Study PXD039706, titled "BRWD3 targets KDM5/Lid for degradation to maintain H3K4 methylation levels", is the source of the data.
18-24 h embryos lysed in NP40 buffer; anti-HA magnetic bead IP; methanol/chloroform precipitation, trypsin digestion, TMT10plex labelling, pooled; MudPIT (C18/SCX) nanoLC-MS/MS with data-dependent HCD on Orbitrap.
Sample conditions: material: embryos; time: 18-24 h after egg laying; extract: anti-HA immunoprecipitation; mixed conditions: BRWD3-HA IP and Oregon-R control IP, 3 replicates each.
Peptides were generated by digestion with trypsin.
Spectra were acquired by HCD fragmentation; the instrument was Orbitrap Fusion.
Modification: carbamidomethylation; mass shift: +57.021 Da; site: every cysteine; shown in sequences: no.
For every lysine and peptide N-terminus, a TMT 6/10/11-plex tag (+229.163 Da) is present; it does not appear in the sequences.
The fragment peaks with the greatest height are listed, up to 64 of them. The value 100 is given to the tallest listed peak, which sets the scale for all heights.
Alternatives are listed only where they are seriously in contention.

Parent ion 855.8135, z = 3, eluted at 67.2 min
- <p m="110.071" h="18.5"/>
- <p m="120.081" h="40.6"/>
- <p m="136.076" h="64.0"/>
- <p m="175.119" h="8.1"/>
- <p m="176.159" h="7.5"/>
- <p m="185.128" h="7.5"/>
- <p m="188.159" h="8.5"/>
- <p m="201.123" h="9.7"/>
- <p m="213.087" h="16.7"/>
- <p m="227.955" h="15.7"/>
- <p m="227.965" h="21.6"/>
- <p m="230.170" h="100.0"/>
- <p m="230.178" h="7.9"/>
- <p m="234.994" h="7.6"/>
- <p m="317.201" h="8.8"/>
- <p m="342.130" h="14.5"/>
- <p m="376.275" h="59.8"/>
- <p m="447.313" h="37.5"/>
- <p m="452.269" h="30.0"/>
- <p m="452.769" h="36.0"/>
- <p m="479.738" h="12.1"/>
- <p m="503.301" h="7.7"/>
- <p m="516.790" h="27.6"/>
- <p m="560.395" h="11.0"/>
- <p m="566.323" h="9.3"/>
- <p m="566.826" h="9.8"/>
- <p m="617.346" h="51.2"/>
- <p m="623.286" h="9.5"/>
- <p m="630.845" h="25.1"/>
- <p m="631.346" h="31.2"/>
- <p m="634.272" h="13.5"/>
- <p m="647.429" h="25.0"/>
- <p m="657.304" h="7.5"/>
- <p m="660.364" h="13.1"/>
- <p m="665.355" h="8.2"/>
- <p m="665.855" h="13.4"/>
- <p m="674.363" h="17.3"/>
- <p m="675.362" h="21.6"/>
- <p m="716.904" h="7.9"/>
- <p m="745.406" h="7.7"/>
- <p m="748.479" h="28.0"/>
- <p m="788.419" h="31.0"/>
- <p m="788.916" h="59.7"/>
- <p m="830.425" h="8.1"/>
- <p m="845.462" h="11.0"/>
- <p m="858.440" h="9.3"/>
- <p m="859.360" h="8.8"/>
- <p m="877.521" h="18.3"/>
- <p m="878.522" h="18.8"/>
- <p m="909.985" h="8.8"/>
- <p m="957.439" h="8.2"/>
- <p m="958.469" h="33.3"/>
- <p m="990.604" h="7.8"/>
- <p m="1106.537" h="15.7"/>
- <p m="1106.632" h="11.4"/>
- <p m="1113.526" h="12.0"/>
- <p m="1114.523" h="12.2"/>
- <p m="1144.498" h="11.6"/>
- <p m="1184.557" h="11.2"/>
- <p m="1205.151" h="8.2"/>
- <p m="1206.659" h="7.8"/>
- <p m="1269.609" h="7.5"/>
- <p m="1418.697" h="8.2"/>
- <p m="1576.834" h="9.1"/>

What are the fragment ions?
y1 +K (376.275) | y2 +A (447.313) | y3 +L (560.395) | y4 +S (647.429) | y5 +T (748.479) | y6 +E (877.521) | y7 +I (990.604) | b1 +S (317.201) | b5²⁺ (452.269) | b6²⁺ +E (516.790) | b7²⁺ +V (566.323) | b8²⁺ +E (630.845) | b9²⁺ +S (674.363) | b11²⁺ +LD (788.419) | b9-H2O²⁺ (665.355) | cleaved tag (230.170) | b7²⁺+i (566.826) | b8²⁺+i (631.346) | y6+i (878.522)

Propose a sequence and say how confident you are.
SGKGDEVESLDIETSLAK
Confidence: very strong
Could also be: none close

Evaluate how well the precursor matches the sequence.
The error is +1.3 ppm, given a calculated m/z of 855.8124.

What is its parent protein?
Restin homolog (CLIP-190, Q9VJE5), residues 1555 to 1572.

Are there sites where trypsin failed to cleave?
missed=1; after K3.